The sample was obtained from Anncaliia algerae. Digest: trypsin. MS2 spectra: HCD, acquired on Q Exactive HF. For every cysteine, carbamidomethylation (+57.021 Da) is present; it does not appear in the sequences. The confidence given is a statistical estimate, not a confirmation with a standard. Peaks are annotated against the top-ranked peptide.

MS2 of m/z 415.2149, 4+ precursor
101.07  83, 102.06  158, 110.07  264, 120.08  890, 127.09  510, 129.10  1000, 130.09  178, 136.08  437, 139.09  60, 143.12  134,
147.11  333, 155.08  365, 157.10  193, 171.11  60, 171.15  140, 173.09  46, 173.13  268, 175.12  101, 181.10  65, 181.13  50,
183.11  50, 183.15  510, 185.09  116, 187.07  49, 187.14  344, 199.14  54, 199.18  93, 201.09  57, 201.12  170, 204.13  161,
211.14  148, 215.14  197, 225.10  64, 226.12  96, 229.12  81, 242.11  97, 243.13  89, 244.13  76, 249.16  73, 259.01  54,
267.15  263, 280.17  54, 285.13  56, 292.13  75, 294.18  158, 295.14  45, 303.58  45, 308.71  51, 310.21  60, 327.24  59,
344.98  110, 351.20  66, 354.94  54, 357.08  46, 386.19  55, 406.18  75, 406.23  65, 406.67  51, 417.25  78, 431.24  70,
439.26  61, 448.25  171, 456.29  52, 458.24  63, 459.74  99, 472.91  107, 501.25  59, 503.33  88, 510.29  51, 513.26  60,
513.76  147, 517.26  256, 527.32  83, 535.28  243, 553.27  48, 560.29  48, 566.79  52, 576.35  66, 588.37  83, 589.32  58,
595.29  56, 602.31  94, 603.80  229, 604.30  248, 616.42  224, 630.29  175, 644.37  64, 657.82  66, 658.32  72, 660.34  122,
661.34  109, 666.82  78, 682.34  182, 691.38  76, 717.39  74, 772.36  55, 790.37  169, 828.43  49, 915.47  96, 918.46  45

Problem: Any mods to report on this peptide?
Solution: No, none to report.

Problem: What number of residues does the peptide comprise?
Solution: Length: 15 residues.

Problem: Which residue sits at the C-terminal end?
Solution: Lysine (K).

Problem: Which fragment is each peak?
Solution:
129.10 y1-H2O
120.08 Imm-F
127.09 a2
136.08 Imm-Y
155.08 b2
147.11 y1
110.07 Imm-H
604.30 y10²⁺ iso1
603.80 y10²⁺
130.09 y1-NH3
448.25 y4
204.13 y2
513.76 y9-NH3²⁺
660.34 y11²⁺
472.91 y12³⁺
242.11 b3
915.47 y8
101.07 Imm-Q
691.38 y6
576.35 y5
351.20 y3
458.24 y8²⁺
513.26 y9-H2O²⁺
595.29 y10-NH3²⁺
280.17 y5-NH3²⁺
354.94 y12⁴⁺
828.43 y7

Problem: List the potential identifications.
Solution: GPSPIYQSHDKPFGK (very strong)